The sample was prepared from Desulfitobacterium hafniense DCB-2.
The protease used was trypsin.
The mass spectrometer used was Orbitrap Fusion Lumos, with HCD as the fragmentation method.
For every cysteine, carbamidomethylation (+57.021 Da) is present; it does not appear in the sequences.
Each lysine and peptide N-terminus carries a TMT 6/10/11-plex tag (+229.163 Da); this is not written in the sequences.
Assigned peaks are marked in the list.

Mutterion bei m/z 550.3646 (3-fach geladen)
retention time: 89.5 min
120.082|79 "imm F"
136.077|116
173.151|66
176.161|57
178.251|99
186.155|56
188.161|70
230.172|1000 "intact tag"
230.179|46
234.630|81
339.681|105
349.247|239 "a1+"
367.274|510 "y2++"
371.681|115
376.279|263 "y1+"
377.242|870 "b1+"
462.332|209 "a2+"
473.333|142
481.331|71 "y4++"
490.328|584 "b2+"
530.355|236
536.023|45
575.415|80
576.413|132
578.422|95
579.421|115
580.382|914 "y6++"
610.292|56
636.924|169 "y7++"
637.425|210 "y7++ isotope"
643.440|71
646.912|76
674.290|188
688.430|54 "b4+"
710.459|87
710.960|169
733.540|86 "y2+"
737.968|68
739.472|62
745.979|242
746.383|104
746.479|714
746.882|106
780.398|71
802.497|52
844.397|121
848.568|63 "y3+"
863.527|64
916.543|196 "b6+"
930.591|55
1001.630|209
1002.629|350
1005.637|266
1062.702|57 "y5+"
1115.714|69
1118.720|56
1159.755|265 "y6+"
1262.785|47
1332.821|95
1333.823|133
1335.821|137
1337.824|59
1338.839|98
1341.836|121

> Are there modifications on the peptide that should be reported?
No reportable modification.

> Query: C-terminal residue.
K, lysine.

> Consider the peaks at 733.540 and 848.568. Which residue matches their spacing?
The residue matching the gap of 115.028 is aspartate (D), residue mass 115.027.

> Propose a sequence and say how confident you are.
FIPTLDKK - 0.99

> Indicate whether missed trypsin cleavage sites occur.
1: after K7.